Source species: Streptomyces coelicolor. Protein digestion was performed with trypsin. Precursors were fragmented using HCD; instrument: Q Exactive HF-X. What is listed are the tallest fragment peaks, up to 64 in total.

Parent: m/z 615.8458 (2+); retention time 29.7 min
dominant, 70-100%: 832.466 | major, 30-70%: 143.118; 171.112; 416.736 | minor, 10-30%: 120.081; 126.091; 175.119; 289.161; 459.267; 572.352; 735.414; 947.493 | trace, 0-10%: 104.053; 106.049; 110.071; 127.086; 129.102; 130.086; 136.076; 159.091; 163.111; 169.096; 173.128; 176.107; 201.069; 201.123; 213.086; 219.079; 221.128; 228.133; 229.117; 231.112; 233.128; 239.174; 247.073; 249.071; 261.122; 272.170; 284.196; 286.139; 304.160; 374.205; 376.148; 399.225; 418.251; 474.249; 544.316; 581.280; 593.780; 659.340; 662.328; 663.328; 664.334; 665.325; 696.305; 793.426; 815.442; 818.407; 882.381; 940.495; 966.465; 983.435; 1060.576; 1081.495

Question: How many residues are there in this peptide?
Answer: It contains 11 residues.

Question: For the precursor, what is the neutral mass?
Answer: Result 1229.677 Da; calc: (m/z − 1.00728) × 2.

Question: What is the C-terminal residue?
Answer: R = arginine.

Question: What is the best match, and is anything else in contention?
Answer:
  GLLDPYLK[Acetyl]GGR (prob. 0.99)

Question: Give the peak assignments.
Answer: y1 +R at 175.119; y3 +GG at 289.161; y4 +K[Acetyl] at 459.267; y5 +L at 572.352; y6 +Y at 735.414; y7 +P at 832.466; y7(2+) at 416.736; y8 +D at 947.493; y8(2+) at 474.249; y9 +L at 1060.576; b2 +GL at 171.112; b3 +L at 284.196; b4 +D at 399.225; b6 +PY at 659.340; y7-NH3 at 815.442; a2 at 143.118; internal LD-CO at 201.123; internal DP at 213.086; internal K[Acetyl]G at 228.133; internal LD at 229.117; internal PY-CO at 233.128; internal PY at 261.122; internal PYL at 374.205; internal DPY at 376.148; immonium K(ac)-NH3 at 126.091; immonium Y at 136.076

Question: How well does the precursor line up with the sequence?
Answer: The error is +0.2 ppm, given a calculated m/z of 615.8457.

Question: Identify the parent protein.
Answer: Lsr2-like protein (SCO3375, Q9X8N1), residues 45 to 55.

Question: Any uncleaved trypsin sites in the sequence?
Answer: There are none.

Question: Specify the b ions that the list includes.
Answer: b2, b3, b4 and b6.